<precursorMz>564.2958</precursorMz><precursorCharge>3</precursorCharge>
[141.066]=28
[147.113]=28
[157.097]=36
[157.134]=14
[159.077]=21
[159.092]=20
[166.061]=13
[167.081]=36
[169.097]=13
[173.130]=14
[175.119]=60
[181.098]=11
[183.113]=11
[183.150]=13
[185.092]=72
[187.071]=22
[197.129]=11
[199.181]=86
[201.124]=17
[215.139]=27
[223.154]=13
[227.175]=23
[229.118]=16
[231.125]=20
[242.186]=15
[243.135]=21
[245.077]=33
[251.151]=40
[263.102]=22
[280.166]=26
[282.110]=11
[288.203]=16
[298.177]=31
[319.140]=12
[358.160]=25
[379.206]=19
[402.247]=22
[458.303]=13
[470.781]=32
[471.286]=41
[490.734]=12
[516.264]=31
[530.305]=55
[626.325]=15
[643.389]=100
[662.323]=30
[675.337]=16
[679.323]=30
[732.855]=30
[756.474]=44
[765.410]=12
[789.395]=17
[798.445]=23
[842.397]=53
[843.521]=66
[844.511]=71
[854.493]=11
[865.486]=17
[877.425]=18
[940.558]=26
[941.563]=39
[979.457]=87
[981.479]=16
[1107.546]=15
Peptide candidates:
1. ILDELKHYYHGFR (confidence 99%)
Formula: C80H115N21O20
Theoretical neutral mass: 1689.8627 Da
Mass error: +1.7 ppm
Explained intensity: 27%
Backbone bonds with an ion: 10 of 12
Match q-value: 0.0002
From protein: Mitochondrial proton/calcium exchanger protein (Letm1, Q5XIN6)
Position in protein: 156-168
Species: Rattus norvegicus
Observed mass: 1689.866 Da
Peak annotations: 175.119: y1, 379.206: y3, 516.264: y4, 679.323: y5, 842.397: y6, 979.457: y7, 1107.546: y8, 675.337: y10++, 732.855: y11++, 789.395: y12++, 227.175: b2, 199.181: a2, 358.160: int(LDE)
Probable co-eluting peptide: ADPSILQNLR [z=2] - 187.071: b2, 288.203: y2, 402.247: y3, 530.305: y4, 643.389: y5, 756.474: y6, 940.558: y8

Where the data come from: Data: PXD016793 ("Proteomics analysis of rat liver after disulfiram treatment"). The sample is from Rattus norvegicus. Sample conditions: strain: Sprague-Dawley; material: liver; treatment: disulfiram; dose: 100 mg/kg body weight; medium: standard diet; time: 12 weeks. Proteins were subjected to digestion with trypsin. MS2 spectra: HCD, acquired on Q Exactive.